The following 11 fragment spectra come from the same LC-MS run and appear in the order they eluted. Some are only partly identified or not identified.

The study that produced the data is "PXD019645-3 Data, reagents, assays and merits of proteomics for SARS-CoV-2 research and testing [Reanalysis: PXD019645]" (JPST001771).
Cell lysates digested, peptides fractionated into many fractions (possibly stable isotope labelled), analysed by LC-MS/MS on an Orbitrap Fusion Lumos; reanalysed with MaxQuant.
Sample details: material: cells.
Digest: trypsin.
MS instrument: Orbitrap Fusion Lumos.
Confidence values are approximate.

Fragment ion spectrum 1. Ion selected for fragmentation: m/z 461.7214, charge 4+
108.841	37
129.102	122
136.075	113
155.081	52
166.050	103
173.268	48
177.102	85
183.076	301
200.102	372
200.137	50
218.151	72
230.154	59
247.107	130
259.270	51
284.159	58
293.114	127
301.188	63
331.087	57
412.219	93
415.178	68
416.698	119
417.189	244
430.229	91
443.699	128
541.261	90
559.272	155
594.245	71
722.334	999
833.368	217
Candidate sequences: none found

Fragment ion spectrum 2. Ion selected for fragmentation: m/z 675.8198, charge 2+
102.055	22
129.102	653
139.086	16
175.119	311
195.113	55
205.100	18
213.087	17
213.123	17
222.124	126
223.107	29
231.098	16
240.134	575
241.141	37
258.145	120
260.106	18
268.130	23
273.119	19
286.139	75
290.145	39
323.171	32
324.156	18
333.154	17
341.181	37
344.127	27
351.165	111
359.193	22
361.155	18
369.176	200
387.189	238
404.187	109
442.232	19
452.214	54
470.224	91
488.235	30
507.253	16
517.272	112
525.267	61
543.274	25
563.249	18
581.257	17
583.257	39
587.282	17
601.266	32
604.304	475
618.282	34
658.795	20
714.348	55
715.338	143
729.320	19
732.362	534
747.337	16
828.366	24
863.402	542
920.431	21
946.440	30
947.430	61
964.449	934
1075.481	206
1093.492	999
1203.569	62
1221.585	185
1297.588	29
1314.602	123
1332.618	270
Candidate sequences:
1. EKEMNGETREK, 65%
2. other, 35%
Identified fragments:
a1: 102.055
y1-H2O: 129.102
internal ET-H2O: 213.087
internal ET: 231.098
b2-H2O: 240.134
b2: 258.145
a3: 359.193
b3-H2O: 369.176
b3: 387.189
y8-H2O: 946.440
y8-NH3: 947.430
y8: 964.449
b9: 1075.481
y9: 1093.492
y10-H2O: 1203.569
y10: 1221.585

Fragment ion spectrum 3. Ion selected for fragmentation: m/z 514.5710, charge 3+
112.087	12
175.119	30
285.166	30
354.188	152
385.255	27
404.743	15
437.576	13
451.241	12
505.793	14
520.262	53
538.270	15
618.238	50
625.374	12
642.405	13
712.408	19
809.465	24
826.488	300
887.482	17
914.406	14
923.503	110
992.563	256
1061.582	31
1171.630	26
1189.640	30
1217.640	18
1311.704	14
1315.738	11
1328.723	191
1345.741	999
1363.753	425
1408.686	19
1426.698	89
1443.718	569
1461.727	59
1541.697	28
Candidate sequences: no reliable match

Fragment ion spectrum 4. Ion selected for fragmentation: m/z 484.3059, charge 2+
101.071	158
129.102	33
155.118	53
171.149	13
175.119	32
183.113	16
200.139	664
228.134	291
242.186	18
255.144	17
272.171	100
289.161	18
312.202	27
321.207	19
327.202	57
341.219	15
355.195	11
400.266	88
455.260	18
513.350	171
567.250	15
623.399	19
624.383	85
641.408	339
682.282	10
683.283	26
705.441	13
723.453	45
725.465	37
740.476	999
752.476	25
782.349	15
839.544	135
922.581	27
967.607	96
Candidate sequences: none found

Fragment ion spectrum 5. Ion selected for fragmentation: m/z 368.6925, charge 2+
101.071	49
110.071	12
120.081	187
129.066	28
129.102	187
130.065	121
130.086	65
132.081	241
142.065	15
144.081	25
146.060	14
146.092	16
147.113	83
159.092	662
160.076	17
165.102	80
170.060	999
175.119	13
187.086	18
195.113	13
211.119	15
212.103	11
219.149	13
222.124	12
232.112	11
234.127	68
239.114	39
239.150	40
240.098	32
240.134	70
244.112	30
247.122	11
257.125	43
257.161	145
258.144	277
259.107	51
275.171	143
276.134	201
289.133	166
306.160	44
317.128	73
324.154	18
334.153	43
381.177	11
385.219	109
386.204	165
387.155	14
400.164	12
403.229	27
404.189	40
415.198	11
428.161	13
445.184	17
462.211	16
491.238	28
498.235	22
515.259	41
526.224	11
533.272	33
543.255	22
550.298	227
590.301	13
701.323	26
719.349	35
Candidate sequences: no confident match

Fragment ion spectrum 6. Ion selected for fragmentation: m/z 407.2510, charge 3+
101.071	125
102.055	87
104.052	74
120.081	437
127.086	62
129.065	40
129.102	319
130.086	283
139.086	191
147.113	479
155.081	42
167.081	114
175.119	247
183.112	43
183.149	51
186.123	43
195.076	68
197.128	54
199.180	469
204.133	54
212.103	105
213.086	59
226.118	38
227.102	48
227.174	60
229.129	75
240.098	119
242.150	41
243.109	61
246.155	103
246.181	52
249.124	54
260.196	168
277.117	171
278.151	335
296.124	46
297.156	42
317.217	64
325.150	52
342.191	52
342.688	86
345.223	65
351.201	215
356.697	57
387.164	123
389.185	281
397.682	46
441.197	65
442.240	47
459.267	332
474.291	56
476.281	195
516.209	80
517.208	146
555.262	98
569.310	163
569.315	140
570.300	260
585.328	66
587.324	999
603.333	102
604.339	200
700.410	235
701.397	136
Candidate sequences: no confident match

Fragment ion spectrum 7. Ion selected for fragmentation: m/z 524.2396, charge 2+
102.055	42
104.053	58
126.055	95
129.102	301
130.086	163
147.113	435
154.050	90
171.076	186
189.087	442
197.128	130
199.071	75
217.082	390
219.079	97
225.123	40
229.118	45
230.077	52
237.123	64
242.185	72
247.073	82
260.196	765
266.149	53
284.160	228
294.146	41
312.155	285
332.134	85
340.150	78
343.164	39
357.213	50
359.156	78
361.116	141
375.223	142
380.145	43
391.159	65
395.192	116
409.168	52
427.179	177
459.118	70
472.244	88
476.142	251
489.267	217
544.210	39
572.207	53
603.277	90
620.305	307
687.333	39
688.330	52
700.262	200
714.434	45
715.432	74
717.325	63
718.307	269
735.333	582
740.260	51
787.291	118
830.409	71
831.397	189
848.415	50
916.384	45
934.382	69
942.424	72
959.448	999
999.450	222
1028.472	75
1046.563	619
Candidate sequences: no reliable match

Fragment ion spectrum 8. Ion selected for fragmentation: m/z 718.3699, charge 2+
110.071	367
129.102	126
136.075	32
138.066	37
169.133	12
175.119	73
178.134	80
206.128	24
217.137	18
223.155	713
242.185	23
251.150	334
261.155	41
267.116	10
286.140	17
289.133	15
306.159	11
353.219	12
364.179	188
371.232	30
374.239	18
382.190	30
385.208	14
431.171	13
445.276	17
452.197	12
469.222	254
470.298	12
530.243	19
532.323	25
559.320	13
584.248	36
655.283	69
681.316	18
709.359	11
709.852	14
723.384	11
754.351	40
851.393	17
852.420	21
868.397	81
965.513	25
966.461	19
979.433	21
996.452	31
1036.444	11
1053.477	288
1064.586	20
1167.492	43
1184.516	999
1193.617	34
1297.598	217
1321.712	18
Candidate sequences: unassigned

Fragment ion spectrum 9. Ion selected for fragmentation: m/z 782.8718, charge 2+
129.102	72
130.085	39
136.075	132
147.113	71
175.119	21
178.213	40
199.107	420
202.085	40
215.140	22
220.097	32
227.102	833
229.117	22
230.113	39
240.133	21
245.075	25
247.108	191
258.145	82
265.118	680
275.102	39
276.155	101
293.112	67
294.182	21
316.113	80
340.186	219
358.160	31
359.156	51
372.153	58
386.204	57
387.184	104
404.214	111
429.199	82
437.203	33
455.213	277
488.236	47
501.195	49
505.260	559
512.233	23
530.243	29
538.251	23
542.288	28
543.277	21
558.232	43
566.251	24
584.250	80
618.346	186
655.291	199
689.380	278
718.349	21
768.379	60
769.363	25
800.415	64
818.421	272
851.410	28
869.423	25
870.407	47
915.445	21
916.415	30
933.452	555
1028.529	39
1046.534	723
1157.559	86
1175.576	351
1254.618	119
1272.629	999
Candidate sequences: unassigned

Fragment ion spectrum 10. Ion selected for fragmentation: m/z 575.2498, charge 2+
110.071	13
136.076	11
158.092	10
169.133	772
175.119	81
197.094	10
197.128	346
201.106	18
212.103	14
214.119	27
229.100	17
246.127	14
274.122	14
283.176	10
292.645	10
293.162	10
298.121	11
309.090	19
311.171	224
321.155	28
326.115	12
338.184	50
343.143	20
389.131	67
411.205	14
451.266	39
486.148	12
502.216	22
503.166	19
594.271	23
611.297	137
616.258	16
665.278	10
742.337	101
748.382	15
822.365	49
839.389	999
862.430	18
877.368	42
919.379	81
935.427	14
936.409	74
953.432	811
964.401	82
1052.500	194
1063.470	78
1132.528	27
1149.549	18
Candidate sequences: no peptide assigned

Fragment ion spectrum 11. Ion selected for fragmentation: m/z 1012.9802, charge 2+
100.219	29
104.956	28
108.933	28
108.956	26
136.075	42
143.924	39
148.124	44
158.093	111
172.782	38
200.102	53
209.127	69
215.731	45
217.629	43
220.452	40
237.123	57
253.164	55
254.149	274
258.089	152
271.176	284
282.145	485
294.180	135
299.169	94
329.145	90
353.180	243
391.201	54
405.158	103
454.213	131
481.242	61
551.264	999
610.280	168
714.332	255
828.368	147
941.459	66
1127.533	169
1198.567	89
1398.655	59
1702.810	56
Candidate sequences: unknown